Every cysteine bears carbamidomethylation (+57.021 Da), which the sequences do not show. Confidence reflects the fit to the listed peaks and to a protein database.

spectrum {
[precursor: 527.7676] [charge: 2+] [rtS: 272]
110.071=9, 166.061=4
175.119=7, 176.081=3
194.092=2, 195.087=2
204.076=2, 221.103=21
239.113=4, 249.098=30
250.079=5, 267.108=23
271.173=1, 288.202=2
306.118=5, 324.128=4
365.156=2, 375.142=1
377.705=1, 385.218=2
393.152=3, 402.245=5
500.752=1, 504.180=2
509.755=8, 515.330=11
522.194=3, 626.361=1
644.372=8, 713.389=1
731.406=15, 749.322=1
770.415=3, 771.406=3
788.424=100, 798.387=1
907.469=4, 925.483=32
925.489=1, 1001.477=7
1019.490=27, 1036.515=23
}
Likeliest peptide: HGESELNIR
Assignment confidence: about even, 50%
Also possible: HGESELNLR (about even, 50%)
Fragment ions under the best match:
mz,ion
110.071,H immonium
175.119,y1
195.087,b2
271.173,y2-NH3
288.202,y2
306.118,b3-H2O
324.128,b3
385.218,y3-NH3
393.152,b4-H2O
402.245,y3
515.330,y4
522.194,b5-H2O
626.361,y5-H2O
644.372,y5
713.389,y6-H2O
731.406,y6
749.322,b7-H2O

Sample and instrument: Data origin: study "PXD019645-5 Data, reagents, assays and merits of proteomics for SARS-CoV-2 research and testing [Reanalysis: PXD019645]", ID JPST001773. Deep-scale proteomes of cell line models used in SARS-CoV-2 research (Calu-3, Caco-2, ACE2-transfected A549, Vero E6) and proteome changes upon viral infection of Vero E6 cells, reanalysed here. The digesting enzyme was trypsin. Measured on Orbitrap Fusion Lumos.